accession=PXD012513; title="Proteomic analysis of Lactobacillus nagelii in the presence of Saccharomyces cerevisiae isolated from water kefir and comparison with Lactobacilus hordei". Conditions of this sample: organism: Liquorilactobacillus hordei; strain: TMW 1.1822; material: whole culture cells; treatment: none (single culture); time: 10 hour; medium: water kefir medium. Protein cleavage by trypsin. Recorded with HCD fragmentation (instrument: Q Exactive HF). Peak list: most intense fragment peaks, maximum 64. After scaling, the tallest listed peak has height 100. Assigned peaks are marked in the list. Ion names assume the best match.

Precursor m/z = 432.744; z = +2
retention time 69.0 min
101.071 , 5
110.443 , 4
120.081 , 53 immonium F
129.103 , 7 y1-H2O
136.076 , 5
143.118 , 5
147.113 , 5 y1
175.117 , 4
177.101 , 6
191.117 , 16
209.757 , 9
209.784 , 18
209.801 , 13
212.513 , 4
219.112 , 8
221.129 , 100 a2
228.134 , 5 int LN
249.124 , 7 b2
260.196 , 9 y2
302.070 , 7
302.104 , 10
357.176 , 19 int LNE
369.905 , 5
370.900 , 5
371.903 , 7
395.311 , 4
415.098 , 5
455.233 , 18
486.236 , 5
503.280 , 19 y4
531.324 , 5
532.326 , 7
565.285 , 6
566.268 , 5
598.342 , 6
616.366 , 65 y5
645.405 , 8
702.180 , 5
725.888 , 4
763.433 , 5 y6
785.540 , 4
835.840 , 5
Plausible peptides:
  TFLNELK [0.98]
Modified residues: none
Backbone bonds with an ion: 5 of 6
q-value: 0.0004
Protein: Endolytic murein transglycosylase (mltG, A0A3Q8C9C6)
Taxon: Liquorilactobacillus hordei